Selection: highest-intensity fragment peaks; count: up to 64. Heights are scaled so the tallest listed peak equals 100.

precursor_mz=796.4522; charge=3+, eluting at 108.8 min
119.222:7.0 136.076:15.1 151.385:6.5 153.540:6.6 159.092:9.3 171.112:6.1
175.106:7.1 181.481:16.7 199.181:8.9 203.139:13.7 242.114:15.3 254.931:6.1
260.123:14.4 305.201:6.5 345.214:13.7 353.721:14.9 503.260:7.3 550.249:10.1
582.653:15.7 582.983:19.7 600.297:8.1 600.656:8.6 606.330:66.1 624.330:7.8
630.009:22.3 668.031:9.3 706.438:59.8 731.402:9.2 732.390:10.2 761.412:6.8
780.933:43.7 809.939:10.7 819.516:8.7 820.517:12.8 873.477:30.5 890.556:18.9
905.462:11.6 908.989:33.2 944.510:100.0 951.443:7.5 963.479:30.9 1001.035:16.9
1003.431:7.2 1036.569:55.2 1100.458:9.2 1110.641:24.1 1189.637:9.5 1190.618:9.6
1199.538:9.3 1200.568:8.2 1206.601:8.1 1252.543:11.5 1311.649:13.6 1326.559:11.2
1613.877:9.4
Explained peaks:
y2+ +AL	203.139
y17++	761.412
b15++	731.402
b16++ +V	780.933
b18++ +GQ	873.477
b19++ +A	908.989
b20++ +A	944.510
b21++ +I	1001.035
b22++ +A	1036.569
Best candidate: VRPGETLLIHSGSGGVGQAAIAIAL
Assignment confidence: high
Runners-up: nothing close
Modified residues: none
Intensity explained: 33%
Precursor neutral mass: 2386.335 Da
Order not shown by the fragments: V1-L8, I9-G15, G17-Q18, A24-L25

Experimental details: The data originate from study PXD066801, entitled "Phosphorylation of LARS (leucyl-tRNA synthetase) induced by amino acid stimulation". The origin of the sample is Homo sapiens. The sample: strain: HEK293T; material: cells; genotype: overexpression of FLAG-tagged LARS; extract: anti-FLAG affinity purification, in-gel digest of LARS band. Digestion enzyme: trypsin. The mass spectrometer was Orbitrap Eclipse.